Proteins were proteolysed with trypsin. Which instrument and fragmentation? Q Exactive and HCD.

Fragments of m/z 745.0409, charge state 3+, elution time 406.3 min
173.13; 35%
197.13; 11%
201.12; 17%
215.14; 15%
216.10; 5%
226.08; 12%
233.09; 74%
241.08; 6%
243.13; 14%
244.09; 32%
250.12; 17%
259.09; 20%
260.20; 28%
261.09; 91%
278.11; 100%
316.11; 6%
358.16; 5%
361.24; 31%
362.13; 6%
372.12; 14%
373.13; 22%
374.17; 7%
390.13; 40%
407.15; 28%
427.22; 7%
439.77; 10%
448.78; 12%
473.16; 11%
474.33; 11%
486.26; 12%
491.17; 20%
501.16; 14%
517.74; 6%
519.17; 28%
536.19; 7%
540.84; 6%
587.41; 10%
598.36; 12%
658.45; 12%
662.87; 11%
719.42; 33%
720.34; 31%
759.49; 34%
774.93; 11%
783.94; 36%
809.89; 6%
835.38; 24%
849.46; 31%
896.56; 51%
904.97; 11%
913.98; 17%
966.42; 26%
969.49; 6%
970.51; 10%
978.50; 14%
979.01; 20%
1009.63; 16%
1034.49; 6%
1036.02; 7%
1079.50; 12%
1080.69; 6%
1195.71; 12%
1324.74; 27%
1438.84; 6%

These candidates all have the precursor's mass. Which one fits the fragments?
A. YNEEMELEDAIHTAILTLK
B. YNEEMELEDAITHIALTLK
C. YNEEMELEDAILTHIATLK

The answer is A.

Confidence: confident
Fragment matches: internal LT-H2O = 197.13, internal LT = 215.14, internal NE-CO = 216.10, internal NE-H2O = 226.08, internal EE-H2O = 241.08, internal EL = 243.13, internal NE = 244.09, a2 = 250.12, internal EE = 259.09, y2 = 260.20, b2-NH3 = 261.09, b2 = 278.11, internal EDA = 316.11, internal LED = 358.16, y3 = 361.24, internal NEE = 373.13, internal MEL = 374.17, b3-NH3 = 390.13, b3 = 407.15, y8-H2O++ = 439.77, y8++ = 448.78, y4 = 474.33, b4-NH3 = 519.17, b4 = 536.19, y10++ = 540.84, y5 = 587.41, y11++ = 598.36, y6 = 658.45, y12++ = 662.87, y13++ = 719.42, y7 = 759.49, y14-H2O++ = 774.93, y14++ = 783.94, y15++ = 849.46, y8 = 896.56, y16-H2O++ = 904.97, y16++ = 913.98, y17-H2O++ = 969.49, y17++ = 978.50, y17++ isotope = 979.01, y9 = 1009.63, y10 = 1080.69, y11 = 1195.71, y12 = 1324.74